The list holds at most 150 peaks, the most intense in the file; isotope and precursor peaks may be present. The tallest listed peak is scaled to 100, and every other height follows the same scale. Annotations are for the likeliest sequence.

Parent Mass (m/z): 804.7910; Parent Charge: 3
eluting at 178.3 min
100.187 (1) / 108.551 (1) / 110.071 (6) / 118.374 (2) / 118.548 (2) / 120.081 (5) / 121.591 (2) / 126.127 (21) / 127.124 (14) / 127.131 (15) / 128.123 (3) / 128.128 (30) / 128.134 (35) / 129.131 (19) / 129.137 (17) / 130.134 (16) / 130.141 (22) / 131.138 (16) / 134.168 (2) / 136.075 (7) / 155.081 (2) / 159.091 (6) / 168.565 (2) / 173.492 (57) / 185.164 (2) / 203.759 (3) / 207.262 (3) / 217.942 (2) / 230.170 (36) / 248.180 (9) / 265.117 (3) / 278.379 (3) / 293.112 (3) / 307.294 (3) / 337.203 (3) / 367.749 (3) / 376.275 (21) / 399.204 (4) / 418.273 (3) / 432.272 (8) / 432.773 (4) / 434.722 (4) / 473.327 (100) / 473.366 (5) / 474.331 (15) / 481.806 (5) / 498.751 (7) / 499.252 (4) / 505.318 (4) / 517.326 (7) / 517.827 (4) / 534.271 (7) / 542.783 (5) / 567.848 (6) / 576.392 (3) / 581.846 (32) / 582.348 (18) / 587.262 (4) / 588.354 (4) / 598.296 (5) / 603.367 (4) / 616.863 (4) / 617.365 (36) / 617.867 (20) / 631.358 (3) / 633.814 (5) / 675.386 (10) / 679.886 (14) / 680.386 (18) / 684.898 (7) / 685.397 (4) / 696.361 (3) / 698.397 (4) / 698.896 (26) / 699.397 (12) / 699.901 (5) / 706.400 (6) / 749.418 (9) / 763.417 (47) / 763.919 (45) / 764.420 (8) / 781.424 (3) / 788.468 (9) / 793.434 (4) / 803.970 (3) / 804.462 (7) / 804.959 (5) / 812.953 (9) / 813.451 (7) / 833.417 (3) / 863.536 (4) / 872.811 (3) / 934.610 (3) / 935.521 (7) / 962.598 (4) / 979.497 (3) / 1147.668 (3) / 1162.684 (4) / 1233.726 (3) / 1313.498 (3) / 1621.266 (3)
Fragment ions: 376.275 = y1 +K(+229.16) | 473.327 = y2 +P | 588.354 = y3 +D | 675.386 = y4 +S | 788.468 = y5 +L | 367.749 = b2²⁺ +(+229.16)-FK(+229.16) | 863.536 = b3 +E | 432.272 = b3²⁺ | 962.598 = b4 +V | 481.806 = b4²⁺ | 517.326 = b5²⁺ +A | 1162.684 = b6 +E | 581.846 = b6²⁺ | 1233.726 = b7 +A | 617.365 = b7²⁺ | 698.896 = b8²⁺ +Y | 763.417 = b9²⁺ +E | 812.953 = b10²⁺ +V | 934.610 = a4 | 265.117 = internal YE-CO | 293.112 = internal YE | 120.081 = F immonium | 136.075 = Y immonium | 230.170 = intact tag | 126.127 = reporter | 127.124 = reporter | 127.131 = reporter | 128.123 = reporter | 128.128 = reporter | 128.134 = reporter | 129.131 = reporter | 129.137 = reporter | 130.134 = reporter | 130.141 = reporter | 131.138 = reporter | 432.773 = b3²⁺+i | 474.331 = y2+i | 517.827 = b5²⁺+i | 582.348 = b6²⁺+i | 617.867 = b7²⁺+i | 699.397 = b8²⁺+i | 699.901 = b8²⁺+2i | 763.919 = b9²⁺+i | 764.420 = b9²⁺+2i | 813.451 = b10²⁺+i
Sequence: (+229.16)-FK(+229.16)EVAEAYEVLSDPK(+229.16) (0.99)
Modifications: a TMT 6/10/11-plex tag on the N-terminus, a TMT 6/10/11-plex tag on K2 and a TMT 6/10/11-plex tag on K15
Formula: C103[13C]12H181N20[15N]3O32
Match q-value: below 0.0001
Precursor neutral mass: 2411.351 Da
Order not fixed by the main ion series: F1-K2

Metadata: The analysed material came from Sus scrofa domesticus. Sample conditions: strain: Large White; material: myocardial tissue. The proteins were cleaved with trypsin. Instrument: Orbitrap Fusion, HCD.